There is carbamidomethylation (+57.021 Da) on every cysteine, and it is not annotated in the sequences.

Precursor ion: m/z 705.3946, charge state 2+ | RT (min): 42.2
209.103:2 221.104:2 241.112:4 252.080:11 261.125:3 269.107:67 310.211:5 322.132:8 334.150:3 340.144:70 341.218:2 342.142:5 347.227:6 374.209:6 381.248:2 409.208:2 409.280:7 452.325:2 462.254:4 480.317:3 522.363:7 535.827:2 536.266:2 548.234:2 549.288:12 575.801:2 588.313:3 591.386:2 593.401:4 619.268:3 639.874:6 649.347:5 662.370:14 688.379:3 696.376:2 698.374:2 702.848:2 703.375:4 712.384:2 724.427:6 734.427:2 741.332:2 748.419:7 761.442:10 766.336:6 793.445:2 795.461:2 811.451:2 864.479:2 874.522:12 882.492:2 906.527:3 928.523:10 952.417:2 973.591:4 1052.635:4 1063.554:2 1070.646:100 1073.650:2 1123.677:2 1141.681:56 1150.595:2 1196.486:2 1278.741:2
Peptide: MHAPVLVLSDSLK
Assignment confidence: secure
Next best: none close
Mods: none; Calculated monoisotopic mass: 1408.7748 Da; Precursor mass error: -0.1 ppm; Intensity explained: 79%; Cleavages seen: 11 of 12; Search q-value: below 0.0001; Precursor neutral mass: 1408.775 Da; Residues whose order the peaks leave open: L12-K13
Annotation: 347.227 y3 +SLK, 462.254 y4 +D, 549.288 y5 +S, 662.370 y6 +L, 761.442 y7 +V, 874.522 y8 +L, 973.591 y9 +V, 1070.646 y10 +P, 535.827 y10^2, 1141.681 y11 +A, 1278.741 y12 +H, 639.874 y12^2, 269.107 b2 +MH, 340.144 b3 +A, 536.266 b5 +PV, 649.347 b6 +L, 748.419 b7 +V, 1063.554 b10 +LSD, 1150.595 b11 +S, 575.801 b11^2, 1052.635 y10-18, 1123.677 y11-18, 322.132 b3-18, 241.112 a2, 209.103 HA internal, 310.211 PVL internal, 381.248 APVL internal, 409.280 PVLV internal, 522.363 PVLVL internal
Likely also present: VNDEWFADEER, charge 2, m/z 705.30; its peaks: 548.234 y4, 619.268 y5, 766.336 y6, 952.417 y7, 1196.486 y9

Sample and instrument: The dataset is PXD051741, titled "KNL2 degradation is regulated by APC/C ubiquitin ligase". The sample is from Arabidopsis thaliana. The sample: extract: IgG bead affinity purification, in-gel tryptic digest. Digest: trypsin. Spectra from maXis.